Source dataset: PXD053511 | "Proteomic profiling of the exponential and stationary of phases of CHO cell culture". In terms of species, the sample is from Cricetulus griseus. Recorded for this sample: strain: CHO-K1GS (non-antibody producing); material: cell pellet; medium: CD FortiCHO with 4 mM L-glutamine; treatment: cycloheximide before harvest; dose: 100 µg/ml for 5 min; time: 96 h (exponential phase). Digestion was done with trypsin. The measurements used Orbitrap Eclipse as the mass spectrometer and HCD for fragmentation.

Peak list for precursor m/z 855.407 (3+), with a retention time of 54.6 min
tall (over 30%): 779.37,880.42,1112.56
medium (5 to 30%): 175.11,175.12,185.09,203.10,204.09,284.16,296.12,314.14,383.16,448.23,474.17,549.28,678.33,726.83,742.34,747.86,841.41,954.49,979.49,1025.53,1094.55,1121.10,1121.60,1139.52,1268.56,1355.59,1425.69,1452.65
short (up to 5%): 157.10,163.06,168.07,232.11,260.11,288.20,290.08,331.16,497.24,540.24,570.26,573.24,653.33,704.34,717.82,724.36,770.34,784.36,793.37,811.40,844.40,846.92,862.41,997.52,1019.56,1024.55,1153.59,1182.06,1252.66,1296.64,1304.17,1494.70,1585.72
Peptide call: TTVSDTHVLASPSEC[Carbamidomethyl]VTTETC[Carbamidomethyl]IR
Certainty: very high, 99%
PTMs: carbamidomethylation on C15 and carbamidomethylation on C21 | Chemical formula: C104H174N30O41S2 | Calculated monoisotopic mass: 2563.1894 Da | Explained intensity: 81% | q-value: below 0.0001 | Residues whose order the peaks leave open: V3-H7
Peak assignments: {"y1": 175.12, "y2": 288.20, "y3": 448.23, "y4": 549.28, "y5": 678.33, "y6": 779.37, "y7": 880.42, "y8": 979.49, "y9": 1139.52, "y9++": 570.26, "y10": 1268.56, "y11": 1355.59, "y12": 1452.65, "y12++": 726.83, "y13++": 770.34, "y15++": 862.41, "b2": 203.10, "b7": 742.34, "b8": 841.41, "b9": 954.49, "b10": 1025.53, "b11": 1112.56, "b13": 1296.64, "b14": 1425.69, "b15": 1585.72, "b15++": 793.37, "y12-H2O++": 717.82, "b2-H2O": 185.09, "b3-H2O": 284.16, "b11-H2O": 1094.55, "b14-H2O++": 704.34, "b15-H2O++": 784.36, "a2": 175.11, "internal-C[Carbamidomethyl]V-CO": 232.11, "internal-C[Carbamidomethyl]V": 260.11, "internal-EC[Carbamidomethyl]": 290.08, "internal-PSE-H2O": 296.12, "internal-PSE": 314.14, "internal-PSEC[Carbamidomethyl]": 474.17, "internal-PSEC[Carbamidomethyl]V": 573.24}